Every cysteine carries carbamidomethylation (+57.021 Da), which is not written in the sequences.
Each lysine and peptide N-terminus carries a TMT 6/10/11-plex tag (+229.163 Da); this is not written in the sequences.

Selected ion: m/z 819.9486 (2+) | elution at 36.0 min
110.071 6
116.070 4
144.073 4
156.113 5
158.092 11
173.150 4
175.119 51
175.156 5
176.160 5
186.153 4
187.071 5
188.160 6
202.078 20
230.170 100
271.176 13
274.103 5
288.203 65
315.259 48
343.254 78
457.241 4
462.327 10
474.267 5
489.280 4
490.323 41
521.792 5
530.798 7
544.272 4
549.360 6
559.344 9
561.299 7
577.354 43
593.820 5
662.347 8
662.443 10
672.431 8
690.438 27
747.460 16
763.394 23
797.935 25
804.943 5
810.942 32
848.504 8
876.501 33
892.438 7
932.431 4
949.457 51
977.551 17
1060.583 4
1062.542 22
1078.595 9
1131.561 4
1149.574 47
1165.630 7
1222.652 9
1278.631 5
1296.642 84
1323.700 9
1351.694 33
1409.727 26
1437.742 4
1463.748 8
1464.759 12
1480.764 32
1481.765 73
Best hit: LFSIGETTSGELR (prob. 50%); alternatively IFSIGETTSGELR (prob. 50%)
I/L variants: identical fragment masses.
Neutral mass: 1637.883 Da
Fragment matches, assuming the first:
158.092,y1-NH3
175.119,y1
187.071,internal-GE
230.170,cleaved tag
271.176,y2-NH3
274.103,internal-SGE
288.203,y2
315.259,a1
343.254,b1
457.241,y4-NH3
462.327,a2
474.267,y4
490.323,b2
544.272,y5-NH3
549.360,a3
559.344,b3-H2O
561.299,y5
577.354,b3
662.347,y6
662.443,a4
672.431,b4-H2O
690.438,b4
747.460,b5
763.394,y7
810.942,parent-H2O++
848.504,a6
876.501,b6
892.438,y8
932.431,y9-NH3
949.457,y9
977.551,b7
1060.583,b8-H2O
1062.542,y10
1078.595,b8
1131.561,y11-H2O
1149.574,y11
1165.630,b9
1222.652,b10
1278.631,y12-H2O
1296.642,y12
1323.700,a11
1351.694,b11

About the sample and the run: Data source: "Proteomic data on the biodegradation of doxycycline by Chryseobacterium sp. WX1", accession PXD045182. Organism(s): Chryseobacterium sp. P567. Experimental condition: strain: WX1; material: cells; time: 24 h; medium: doxycycline degradation medium. Cleavage enzyme: trypsin. Peptides were fragmented with HCD and the spectra were recorded on Orbitrap Exploris 480.